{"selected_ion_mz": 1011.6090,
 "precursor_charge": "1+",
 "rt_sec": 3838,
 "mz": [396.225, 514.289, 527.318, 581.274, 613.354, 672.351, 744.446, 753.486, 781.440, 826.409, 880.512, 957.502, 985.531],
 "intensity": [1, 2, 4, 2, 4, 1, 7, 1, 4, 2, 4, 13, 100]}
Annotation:
744.446 → y7
781.440 → b8
880.512 → b9
Best hit: APVPTTTLVL
Confidence in the match: 90%
Mass error: +0.5 ppm
Share of listed intensity explained: 10%
Observed mass: 1010.602 Da
Order not shown by the fragments: A1-V3, P4-L8

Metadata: This sample is of Homo sapiens origin. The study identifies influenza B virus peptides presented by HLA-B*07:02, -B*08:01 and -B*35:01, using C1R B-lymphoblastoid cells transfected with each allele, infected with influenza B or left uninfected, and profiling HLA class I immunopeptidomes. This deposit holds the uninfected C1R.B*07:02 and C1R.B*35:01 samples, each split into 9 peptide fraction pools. The sample: strain: C1R.B*07:02; material: B-lymphoblastoid cells; genotype: transfected with HLA-B*07:02; treatment: uninfected; extract: HLA class I peptides immunopurified with W6/32 antibody; fraction: pool 2. The spectra come from peptides that were not subjected to protease digestion. Instrument: Q Exactive.